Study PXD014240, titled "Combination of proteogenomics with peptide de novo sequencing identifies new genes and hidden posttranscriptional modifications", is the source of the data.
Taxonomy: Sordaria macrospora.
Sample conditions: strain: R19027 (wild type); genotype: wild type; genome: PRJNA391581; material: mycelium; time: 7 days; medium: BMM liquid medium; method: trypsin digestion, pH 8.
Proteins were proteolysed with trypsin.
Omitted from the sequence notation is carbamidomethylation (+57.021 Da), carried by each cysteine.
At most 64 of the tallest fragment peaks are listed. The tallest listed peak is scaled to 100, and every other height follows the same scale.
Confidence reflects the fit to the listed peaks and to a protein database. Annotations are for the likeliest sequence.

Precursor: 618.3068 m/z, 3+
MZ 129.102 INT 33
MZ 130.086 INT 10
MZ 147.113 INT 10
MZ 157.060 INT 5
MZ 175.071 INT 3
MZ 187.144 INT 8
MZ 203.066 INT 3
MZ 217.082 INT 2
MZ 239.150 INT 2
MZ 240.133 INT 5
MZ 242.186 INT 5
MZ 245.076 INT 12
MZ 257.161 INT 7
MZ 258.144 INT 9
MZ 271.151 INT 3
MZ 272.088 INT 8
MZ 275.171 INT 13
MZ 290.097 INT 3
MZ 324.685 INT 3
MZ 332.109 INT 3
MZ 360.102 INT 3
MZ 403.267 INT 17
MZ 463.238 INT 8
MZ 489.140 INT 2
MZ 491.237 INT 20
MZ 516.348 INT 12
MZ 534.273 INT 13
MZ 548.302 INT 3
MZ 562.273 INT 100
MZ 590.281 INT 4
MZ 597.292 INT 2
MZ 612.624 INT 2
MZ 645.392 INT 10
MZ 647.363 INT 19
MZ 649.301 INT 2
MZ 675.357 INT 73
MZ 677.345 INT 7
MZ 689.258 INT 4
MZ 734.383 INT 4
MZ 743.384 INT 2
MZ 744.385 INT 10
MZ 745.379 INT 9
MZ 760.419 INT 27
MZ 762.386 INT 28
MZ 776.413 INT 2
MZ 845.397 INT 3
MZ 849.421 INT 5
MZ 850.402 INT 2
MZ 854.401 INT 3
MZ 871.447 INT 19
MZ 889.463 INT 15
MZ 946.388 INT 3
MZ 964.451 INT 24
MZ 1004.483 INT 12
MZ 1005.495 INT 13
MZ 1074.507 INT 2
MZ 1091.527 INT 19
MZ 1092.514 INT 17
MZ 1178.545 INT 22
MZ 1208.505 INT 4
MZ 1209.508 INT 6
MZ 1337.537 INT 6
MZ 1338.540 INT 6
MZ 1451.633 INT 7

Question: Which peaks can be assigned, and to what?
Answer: y1 +K at 147.113, y2 +Q at 275.171, y3 +K at 403.267, y4 +L at 516.348, y5 +E at 645.392, y6 +D at 760.419, y7 +E at 889.463, y8 +D at 1004.483, y9 +S at 1091.527, y10 +S at 1178.545, b2 +NR at 271.151, b4 +GY at 491.237, b5 +A at 562.273, b6 +L at 675.357, b7 +S at 762.386, b8 +S at 849.421, b9 +D at 964.451, b11 +ED at 1208.505, y1-H2O at 129.102, y1-NH3 at 130.086, y2-H2O at 257.161, y2-NH3 at 258.144, y6-NH3 at 743.384, y7-H2O at 871.447, y9-NH3 at 1074.507, b7-H2O at 744.385, b15-NH3²⁺ at 845.397, a4 at 463.238, a6 at 647.363, prec-NH3³⁺ at 612.624, int(SS-H2O) at 157.060, int(SS) at 175.071, int(SD) at 203.066, int(DE-CO) at 217.082, int(LK) at 242.186, int(DE) at 245.076, int(SSD-H2O) at 272.088, int(SSD) at 290.097, int(SDE) at 332.109, int(DED) at 360.102, b11+i at 1209.508

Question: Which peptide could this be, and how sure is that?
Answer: NRGYALSSDEDELKQK 95%

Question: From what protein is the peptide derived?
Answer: Nucleoporin Nup54 alpha-helical domain-containing protein (SMACR_05996, A0A8S8ZXB0), residues 209 to 224.

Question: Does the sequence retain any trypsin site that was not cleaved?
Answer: Yes, 2: after R2 and K14.

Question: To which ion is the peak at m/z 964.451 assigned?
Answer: For m/z 964.451, the assignment is b9: the first 9 residues (NRGYALSSD), charge 1+.

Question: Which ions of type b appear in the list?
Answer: b2, b4, b5, b6, b7, b8, b9 and b11.